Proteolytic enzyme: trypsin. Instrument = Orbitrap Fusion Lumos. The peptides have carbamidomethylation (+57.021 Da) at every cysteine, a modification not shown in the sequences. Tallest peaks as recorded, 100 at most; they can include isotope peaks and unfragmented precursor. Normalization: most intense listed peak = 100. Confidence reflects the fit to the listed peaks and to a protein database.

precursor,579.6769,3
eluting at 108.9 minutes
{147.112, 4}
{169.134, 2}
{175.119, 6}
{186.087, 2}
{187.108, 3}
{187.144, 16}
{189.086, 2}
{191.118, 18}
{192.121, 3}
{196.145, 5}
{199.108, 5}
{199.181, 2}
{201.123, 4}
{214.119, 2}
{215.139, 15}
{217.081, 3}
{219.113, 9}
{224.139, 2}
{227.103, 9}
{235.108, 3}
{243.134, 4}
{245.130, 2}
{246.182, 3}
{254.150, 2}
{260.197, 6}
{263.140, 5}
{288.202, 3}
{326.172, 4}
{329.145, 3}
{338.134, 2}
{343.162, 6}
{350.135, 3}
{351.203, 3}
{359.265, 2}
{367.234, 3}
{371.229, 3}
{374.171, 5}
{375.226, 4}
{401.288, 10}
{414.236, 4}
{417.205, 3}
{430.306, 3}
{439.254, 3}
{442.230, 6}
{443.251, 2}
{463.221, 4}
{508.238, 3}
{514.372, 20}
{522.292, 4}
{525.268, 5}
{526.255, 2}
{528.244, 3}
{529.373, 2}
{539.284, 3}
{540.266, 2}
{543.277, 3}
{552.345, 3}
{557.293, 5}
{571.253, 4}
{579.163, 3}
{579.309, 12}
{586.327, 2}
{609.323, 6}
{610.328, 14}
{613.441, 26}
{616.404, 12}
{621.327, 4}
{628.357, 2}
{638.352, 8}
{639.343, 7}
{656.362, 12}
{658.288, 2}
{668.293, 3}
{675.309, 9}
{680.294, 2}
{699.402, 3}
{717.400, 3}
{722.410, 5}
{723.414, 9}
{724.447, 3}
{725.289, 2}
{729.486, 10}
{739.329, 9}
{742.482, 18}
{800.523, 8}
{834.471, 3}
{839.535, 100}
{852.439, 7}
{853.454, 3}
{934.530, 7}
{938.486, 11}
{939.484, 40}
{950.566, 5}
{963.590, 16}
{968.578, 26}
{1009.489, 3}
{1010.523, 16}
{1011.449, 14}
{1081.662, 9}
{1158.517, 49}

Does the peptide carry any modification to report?
Modifications to report: none.

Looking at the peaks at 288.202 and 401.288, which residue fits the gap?
It works out to 113.086, which fits leucine or isoleucine (L/I) (residue mass 113.084).

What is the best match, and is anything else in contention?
{"TILDNVIEPEVIIIR": "99%"}

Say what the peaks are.
- y1, 175.119
- y2, 288.202
- y3, 401.288
- y4, 514.372
- y5, 613.441
- y6, 742.482
- y7, 839.535
- y8, 968.578
- y9, 1081.662
- b2, 215.139
- b4, 443.251
- b5, 557.293
- b6, 656.362
- y8-H2O, 950.566
- b5-H2O, 539.284
- b5-NH3, 540.266
- b6-H2O, 638.352
- a2, 187.144
- internal-PEV, 326.172
- internal-DNV, 329.145
- internal-LDN, 343.162
- internal-VIEP, 439.254
- internal-LDNV, 442.230
Looks chimeric with: FASEISFDLK (2+), giving y1 147.112, b2 219.113, y2 260.197, y3 375.226, y4 522.292, y5 609.323, y6 722.410, y8 938.486